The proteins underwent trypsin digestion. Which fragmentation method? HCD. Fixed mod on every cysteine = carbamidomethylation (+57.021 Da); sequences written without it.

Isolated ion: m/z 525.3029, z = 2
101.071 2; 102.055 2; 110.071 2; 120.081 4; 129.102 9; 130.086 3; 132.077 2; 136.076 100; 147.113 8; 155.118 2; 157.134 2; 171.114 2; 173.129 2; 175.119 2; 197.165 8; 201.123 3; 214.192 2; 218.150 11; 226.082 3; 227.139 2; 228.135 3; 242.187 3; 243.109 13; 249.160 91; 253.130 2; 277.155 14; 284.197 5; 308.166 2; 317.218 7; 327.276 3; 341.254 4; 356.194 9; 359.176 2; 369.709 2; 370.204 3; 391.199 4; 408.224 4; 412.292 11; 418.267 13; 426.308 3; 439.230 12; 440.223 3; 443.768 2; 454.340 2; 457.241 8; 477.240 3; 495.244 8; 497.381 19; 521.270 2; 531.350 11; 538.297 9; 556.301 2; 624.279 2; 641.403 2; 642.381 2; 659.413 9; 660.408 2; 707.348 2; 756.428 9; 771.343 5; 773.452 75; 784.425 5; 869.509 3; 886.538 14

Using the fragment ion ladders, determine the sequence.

At charge 2+, a precursor m/z of 525.3029 gives a neutral mass of 1048.591 Da.

y ions, from the C-terminus, starting at water plus a proton (19.018):
y1 147.113: +128.095 = K
y2 218.150: +71.037 = A
y3 317.218: +99.068 = V
y4 418.267: +101.049 = T
y5 531.350: +113.083 = L/I
y6 659.413: +128.063 = Q
y7 773.452: +114.039 = N
y8 886.538: +113.086 = L/I
Subtract the last y ion from the whole peptide (MH+): 163.06 = Y

b series from the N-terminal end, starting value H+ (1.007):
b2 277.155: +276.148 = a gap consistent with L/I + Y
b3 391.199: +114.044 = N

The spectrum matches YINQLTVAK, whose calculated mass is 1048.592 Da. Telling L from I takes more than these masses.

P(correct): 0.99
Peak assignments: 101.071 is imm Q, 129.102 is y1-H2O, 130.086 is y1-NH3, 136.076 is imm Y, 147.113 is y1, 171.114 is int. VA, 201.123 is y2-NH3, 218.150 is y2, 228.135 is int. IN, 243.109 is int. NQ, 249.160 is a2, 277.155 is b2, 317.218 is y3, 356.194 is int. INQ, 391.199 is b3, 418.267 is y4, 443.768 is y8²⁺, 457.241 is int. NQLT, 531.350 is y5, 641.403 is y6-H2O, 642.381 is y6-NH3, 659.413 is y6, 756.428 is y7-NH3, 773.452 is y7, 869.509 is y8-NH3, 886.538 is y8